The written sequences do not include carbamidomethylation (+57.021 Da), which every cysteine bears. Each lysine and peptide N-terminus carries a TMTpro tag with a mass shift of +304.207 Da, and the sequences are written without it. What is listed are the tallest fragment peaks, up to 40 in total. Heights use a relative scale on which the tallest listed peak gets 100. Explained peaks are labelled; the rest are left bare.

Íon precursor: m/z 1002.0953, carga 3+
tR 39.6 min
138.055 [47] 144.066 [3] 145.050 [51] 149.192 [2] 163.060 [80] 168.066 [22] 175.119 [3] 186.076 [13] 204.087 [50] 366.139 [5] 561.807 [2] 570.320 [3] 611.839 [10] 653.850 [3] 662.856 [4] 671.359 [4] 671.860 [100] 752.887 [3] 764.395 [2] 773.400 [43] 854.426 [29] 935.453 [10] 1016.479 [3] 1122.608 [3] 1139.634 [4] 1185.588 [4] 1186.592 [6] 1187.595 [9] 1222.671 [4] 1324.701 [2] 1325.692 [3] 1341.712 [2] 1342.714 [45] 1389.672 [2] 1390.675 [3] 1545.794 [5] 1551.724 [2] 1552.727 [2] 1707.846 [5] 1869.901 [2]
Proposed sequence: none found
Measured neutral mass: 3003.264 Da

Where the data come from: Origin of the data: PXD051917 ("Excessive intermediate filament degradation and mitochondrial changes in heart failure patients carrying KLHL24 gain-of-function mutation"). organism=Homo sapiens. Peptides were produced with trypsin as the protease. Spectra were acquired by HCD fragmentation; the instrument was Orbitrap Exploris 480.